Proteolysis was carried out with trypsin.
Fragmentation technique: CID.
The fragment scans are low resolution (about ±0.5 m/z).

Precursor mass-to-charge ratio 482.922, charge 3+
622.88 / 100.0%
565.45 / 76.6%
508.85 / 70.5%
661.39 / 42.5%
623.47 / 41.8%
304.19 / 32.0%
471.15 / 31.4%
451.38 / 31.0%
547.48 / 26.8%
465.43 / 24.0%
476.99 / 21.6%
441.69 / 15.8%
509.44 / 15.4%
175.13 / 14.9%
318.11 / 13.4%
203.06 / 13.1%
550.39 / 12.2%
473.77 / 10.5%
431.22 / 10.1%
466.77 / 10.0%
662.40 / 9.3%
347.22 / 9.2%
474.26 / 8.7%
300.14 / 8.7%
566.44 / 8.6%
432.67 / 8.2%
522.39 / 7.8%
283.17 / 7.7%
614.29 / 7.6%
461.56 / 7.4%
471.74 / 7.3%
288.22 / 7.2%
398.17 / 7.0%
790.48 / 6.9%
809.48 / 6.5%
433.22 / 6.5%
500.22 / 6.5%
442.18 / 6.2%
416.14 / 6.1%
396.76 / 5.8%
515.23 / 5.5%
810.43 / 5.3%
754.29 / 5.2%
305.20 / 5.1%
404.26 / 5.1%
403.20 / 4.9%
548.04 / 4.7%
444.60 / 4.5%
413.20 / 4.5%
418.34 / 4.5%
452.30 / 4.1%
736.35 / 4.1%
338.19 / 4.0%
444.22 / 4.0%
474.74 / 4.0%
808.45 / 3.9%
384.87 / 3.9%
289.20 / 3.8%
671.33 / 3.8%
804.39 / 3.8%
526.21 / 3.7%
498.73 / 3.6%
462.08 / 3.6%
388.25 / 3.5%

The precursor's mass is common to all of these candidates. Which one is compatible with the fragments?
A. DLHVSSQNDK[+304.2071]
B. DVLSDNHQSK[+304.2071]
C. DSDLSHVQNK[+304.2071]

The answer is C. The counts of b and y ions that match are 7 for A, 2 for B and 14 for C.

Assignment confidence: confident, 99%
Identified fragments:
- 175.13: a2
- 203.06: b2
- 300.14: b3-H2O
- 318.11: b3
- 347.22: y3²⁺
- 413.20: b4-H2O
- 431.22: b4
- 432.67: b8-H2O²⁺
- 441.69: b8²⁺
- 451.38: y1
- 452.30: y1 M+1
- 465.43: y5²⁺
- 476.99: p-H2O³⁺
- 498.73: b9²⁺
- 508.85: y6²⁺
- 547.48: y2-H2O
- 565.45: y2 or y7²⁺
- 622.88: y8²⁺
- 736.35: b7-H2O
- 754.29: b7